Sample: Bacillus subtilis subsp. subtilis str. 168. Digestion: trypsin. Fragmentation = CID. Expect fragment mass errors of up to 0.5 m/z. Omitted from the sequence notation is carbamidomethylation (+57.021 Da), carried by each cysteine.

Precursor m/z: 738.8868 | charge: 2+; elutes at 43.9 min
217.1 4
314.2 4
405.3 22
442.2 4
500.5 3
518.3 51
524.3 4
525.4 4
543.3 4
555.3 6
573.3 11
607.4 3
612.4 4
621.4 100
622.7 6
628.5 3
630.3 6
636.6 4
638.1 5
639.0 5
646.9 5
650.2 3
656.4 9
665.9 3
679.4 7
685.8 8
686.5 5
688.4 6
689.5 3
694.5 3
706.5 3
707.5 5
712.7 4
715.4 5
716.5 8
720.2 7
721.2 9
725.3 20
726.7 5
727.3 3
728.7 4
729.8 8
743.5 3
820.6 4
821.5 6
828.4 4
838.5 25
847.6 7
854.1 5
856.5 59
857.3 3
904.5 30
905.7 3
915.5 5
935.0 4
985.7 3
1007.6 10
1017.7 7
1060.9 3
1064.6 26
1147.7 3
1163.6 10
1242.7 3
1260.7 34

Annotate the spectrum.
- y2, 217.1
- y5, 524.3
- y6, 621.4
- y8, 847.6
- y9, 904.5
- y10, 1017.7
- b6, 573.3
- b7, 630.3
- b9, 856.5
- b12, 1147.7
- b13, 1260.7
- y7-H2O, 716.5
- b5-H2O, 442.2
- b6-H2O, 555.3
- b7-H2O, 612.4
- b8-H2O, 725.3
- b9-H2O, 838.5
- b13-H2O, 1242.7
- a8, 715.4
- b9 isotope, 857.3
- y9 isotope, 905.7

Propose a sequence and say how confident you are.
AESGDLGILPGHIPT (prob. 0.99)